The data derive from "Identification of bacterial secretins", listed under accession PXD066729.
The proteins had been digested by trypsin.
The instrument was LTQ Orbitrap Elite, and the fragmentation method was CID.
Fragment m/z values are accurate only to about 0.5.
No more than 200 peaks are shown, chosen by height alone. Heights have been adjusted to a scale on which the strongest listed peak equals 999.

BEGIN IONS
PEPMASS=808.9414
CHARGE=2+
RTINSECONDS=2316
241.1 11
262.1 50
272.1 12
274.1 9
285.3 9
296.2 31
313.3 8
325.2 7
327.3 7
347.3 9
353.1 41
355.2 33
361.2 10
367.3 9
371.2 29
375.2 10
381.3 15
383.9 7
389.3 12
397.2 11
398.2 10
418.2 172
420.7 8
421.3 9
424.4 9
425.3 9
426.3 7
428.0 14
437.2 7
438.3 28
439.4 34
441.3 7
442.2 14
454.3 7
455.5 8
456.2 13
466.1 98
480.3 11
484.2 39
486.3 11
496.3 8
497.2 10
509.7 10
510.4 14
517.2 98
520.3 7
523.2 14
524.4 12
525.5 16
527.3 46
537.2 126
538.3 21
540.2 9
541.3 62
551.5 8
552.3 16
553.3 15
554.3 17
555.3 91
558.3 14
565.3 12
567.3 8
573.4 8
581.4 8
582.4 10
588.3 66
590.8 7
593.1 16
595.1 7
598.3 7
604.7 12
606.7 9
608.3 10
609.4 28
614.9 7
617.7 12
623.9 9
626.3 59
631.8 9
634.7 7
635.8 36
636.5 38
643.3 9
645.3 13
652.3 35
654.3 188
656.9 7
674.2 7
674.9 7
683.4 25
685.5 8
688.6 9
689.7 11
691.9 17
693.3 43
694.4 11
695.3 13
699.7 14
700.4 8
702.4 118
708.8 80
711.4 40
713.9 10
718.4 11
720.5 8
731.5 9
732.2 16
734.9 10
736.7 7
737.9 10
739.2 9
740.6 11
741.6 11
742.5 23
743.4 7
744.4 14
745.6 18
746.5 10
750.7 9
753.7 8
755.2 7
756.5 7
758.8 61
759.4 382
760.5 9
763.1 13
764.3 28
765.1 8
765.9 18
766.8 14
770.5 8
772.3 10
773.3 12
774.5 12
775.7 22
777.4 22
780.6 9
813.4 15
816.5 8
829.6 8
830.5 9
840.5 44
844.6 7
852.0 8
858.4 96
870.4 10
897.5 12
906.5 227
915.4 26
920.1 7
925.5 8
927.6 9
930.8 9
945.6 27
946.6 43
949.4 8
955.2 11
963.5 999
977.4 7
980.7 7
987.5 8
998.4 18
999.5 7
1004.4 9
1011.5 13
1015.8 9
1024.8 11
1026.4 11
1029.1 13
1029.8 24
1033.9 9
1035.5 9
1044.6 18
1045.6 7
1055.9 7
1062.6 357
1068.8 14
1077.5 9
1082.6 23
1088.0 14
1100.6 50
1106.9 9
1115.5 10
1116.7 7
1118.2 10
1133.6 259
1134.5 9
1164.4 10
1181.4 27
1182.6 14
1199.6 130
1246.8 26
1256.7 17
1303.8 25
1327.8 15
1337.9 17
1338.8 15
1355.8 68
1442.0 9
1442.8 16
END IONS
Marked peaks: 262.1 = y2, 296.2 = b3-H2O, 353.1 = b4-H2O, 371.2 = b4, 418.2 = y4, 466.1 = b5-H2O, 484.2 = b5, 517.2 = y5, 527.3 = a6, 537.2 = b6-H2O, 555.3 = b6, 588.3 = y6, 626.3 = a7, 636.5 = b7-H2O, 652.3 = y14(2+), 654.3 = b7, 683.4 = a8, 693.3 = b8-H2O, 694.4 = b8-H2O M+1, 702.4 = y7, 708.8 = y15(2+), 711.4 = b8, 759.4 = y8, 760.5 = y8 M+1, 840.5 = b9-H2O, 858.4 = b9, 906.5 = y9, 915.4 = b10, 945.6 = y10-H2O, 963.5 = y10, 1062.6 = y11, 1082.6 = b12-H2O, 1100.6 = b12, 1133.6 = y12, 1134.5 = y12 M+1, 1199.6 = b13, 1246.8 = y13, 1303.8 = y14, 1355.8 = b15
Candidate: EALGLAVGFGNAVGVSR [near certain, 99%]
Mods: none; Chemical formula: C71H117N21O22; Bonds covered: 13 of 16; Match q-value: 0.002